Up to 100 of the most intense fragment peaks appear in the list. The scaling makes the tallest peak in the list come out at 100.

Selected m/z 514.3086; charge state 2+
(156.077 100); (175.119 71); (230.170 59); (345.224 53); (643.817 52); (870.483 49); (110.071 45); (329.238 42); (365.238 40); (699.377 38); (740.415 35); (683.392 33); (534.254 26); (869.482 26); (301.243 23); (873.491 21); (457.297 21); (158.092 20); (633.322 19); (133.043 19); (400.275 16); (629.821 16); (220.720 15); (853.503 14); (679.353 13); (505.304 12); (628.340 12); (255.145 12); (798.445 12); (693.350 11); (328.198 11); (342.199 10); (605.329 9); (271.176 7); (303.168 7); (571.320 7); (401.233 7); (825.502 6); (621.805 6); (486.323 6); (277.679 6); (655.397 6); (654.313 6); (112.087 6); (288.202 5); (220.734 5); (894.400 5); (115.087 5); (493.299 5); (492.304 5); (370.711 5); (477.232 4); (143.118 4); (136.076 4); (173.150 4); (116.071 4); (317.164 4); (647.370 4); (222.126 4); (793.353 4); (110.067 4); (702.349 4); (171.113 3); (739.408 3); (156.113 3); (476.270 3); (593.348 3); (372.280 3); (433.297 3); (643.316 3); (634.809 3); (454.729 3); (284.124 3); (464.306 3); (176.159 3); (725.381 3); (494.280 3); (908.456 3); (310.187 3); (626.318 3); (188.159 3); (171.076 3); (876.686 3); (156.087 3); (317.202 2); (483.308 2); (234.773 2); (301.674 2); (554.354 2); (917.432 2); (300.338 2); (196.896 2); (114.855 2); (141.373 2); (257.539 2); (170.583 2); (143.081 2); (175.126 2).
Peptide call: (tmt)-VAGPEGLR (confidence 0.99)
Molecular formula: C42[13C]4H79N12[15N]O13
Theoretical neutral mass: 1026.6025 Da
Cleavages seen: 7 of 7
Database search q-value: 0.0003
Order not fixed by the main ion series: none
Labelled peaks: {"175.119": "y1", "288.202": "y2", "345.224": "y3", "571.320": "y5", "628.340": "y6", "699.377": "y7", "329.238": "b1", "400.275": "b2", "457.297": "b3", "554.354": "b4", "683.392": "b5", "740.415": "b6", "853.503": "b7", "158.092": "y1-NH3", "271.176": "y2-NH3", "328.198": "y3-NH3", "301.243": "a1", "372.280": "a2", "655.397": "a5", "825.502": "a7", "505.304": "p-H2O^2+", "284.124": "int(GPE)", "112.087": "imm(R-NH3)", "230.170": "tag ion"}

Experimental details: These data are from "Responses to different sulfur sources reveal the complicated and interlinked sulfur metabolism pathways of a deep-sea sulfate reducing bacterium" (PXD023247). Biological source: Oceanidesulfovibrio marinus. Recorded for this sample: run type: fraction series; strain: CS1; material: cells. Digestion of the proteins employed trypsin. Instrument = Q Exactive Plus; fragmentation = HCD.